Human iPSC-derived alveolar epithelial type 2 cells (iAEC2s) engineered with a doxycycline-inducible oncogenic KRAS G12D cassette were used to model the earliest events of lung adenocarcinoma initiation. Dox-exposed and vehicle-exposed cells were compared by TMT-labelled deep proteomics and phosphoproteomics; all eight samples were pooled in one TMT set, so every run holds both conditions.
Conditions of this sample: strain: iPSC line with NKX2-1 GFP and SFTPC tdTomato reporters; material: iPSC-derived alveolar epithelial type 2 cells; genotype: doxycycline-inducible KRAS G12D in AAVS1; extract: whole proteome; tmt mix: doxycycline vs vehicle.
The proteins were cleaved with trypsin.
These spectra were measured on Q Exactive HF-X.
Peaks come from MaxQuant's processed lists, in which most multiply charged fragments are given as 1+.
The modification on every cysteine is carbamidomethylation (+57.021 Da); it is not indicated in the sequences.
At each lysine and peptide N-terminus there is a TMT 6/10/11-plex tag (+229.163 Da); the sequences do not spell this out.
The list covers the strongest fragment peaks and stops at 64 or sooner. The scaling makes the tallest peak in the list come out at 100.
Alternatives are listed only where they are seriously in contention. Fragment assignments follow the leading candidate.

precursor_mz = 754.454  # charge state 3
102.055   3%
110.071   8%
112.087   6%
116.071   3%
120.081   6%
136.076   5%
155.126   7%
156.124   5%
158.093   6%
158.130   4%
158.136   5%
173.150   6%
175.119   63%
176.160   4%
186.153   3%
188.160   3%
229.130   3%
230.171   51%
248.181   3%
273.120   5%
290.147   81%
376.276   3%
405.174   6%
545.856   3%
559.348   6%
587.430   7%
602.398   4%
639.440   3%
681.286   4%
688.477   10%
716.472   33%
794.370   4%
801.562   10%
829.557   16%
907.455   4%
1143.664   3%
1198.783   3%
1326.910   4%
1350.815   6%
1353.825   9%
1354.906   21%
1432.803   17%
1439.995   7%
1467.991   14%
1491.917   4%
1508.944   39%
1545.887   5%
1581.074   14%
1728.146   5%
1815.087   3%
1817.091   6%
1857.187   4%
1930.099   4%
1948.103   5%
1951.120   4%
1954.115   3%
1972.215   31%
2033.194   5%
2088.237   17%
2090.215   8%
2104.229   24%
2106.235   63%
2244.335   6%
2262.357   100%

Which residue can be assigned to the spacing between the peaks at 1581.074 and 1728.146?
A difference of 147.072 is observed; it matches phenylalanine (F), residue mass 147.068.

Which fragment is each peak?
175.119 (y1 +R) | 290.147 (y2 +D) | 405.174 (y3 +D) | 681.286 (y5 +FE) | 794.370 (y6 +I) | 907.455 (y7 +I) | 1432.803 (y10 +PAK) | 1545.887 (y11 +I) | 587.430 (b1 +K) | 716.472 (b2 +E) | 829.557 (b3 +I) | 1354.906 (b6 +PAK) | 1467.991 (b7 +I) | 1581.074 (b8 +I) | 1728.146 (b9 +F) | 1857.187 (b10 +E) | 1972.215 (b11 +D) | 158.093 (y1-NH3) | 273.120 (y2-NH3) | 688.477 (a2) | 801.562 (a3) | 1326.910 (a6) | 1439.995 (a7) | 639.440 (IPAK internal) | 102.055 (imm E) | 112.087 (imm R-NH3) | 120.081 (imm F) | 230.171 (intact tag)

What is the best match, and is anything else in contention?
KEIPAKIIFEDDR - near certain

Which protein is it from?
Adenosine 5'-monophosphoramidase HINT1 (HINT1, P49773), residues 25 to 37.

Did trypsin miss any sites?
2, located after K1 and K6.

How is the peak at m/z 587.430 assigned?
What appears at m/z 587.430 is b1, namely the first residue (K), charge 1+.

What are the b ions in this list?
b1, b2, b3, b6, b7, b8, b9, b10 and b11.